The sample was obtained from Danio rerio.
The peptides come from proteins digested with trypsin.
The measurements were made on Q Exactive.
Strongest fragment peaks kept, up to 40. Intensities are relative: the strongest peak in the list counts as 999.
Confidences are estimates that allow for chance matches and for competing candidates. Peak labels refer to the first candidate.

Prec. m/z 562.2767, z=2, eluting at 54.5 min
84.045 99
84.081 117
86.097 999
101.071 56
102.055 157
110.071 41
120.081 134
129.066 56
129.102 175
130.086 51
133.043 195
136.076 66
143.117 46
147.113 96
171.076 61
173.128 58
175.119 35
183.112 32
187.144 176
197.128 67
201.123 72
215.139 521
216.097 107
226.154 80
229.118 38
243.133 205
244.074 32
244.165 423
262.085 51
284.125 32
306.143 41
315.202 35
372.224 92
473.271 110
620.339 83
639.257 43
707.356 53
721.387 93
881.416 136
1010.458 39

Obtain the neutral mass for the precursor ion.
The neutral mass is 1122.539 Da, from (m/z − 1.00728) × 2.

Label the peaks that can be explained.
84.045 = imm(E-H2O) | 84.081 = imm(K-NH3) | 86.097 = imm(L/I) | 101.071 = internal GA-CO | 102.055 = imm(E) | 120.081 = imm(F) | 129.066 = internal GA | 129.102 = y1-H2O | 130.086 = y1-NH3 | 133.043 = imm(C(cam)) | 147.113 = y1 | 215.139 = a2 | 226.154 = y2-H2O | 243.133 = b2 | 244.074 = internal C[Carbamidomethyl]T-H2O | 244.165 = y2 | 262.085 = internal C[Carbamidomethyl]T | 306.143 = internal FTG | 315.202 = y3 | 372.224 = y4 | 473.271 = y5 | 620.339 = y6 | 721.387 = y7 | 881.416 = y8 | 1010.458 = y9

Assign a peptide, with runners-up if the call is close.
1. LEC[Carbamidomethyl]TFTGAPK, 0.99